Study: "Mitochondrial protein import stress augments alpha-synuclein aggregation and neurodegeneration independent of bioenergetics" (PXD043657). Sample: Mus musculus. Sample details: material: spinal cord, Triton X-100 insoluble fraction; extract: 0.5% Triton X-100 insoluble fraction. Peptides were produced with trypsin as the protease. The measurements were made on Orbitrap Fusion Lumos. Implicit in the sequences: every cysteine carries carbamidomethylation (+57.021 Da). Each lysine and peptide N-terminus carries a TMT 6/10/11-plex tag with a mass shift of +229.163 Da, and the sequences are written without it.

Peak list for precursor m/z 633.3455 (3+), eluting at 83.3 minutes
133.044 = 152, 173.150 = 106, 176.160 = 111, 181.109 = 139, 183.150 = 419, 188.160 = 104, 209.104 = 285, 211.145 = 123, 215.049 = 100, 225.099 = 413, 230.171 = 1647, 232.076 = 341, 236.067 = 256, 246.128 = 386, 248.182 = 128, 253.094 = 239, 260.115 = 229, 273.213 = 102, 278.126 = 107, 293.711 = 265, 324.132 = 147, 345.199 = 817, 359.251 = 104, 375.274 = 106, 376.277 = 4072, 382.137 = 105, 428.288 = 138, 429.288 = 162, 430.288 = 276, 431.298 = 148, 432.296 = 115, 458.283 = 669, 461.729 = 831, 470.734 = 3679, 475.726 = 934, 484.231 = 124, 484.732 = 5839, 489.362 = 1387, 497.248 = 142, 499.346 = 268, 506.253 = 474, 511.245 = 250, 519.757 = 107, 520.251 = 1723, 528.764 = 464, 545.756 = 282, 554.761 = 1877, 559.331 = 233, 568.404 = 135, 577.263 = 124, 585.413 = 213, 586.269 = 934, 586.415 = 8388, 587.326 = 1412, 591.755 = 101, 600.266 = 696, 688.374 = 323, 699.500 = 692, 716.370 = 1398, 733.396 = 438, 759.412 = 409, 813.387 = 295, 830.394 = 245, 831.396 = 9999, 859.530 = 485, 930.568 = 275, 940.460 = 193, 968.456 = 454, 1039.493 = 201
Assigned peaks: 133.044 Imm-C(cam); 181.109 int. HA-CO; 183.150 int. IP-CO; 209.104 int. HA; 211.145 int. IP; 225.099 int. DH-CO; 230.171 intact tag; 232.076 int. AC; 253.094 int. DH; 293.711 y3^2; 324.132 int. DHA; 345.199 b1; 359.251 y1-NH3; 376.277 y1; 382.137 int. EDH; 430.288 a2; 458.283 b2; 475.726 b6-H2O^2; 484.732 b6^2; 489.362 y2; 511.245 b7-H2O^2; 520.251 b7^2; 559.331 a3; 568.404 y3-H2O; 586.415 y3; 587.326 b3; 600.266 b8^2; 688.374 a4; 699.500 y4; 716.370 b4; 813.387 b5-H2O; 831.396 b5; 859.530 y5; 930.568 y6; 940.460 a6; 968.456 b6; 1039.493 b7
Likeliest peptide: DLEEDHACIPIK
Estimated confidence: high, 99%
Could also be: none
Modified residues: only the fixed ones; Chemical formula: C77[13C]8H138N18[15N]2O26S; Calculated mass: 1897.0021 Da; Explained intensity: 78%; Cleavages seen: 11 of 11; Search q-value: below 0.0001; Species: Mus musculus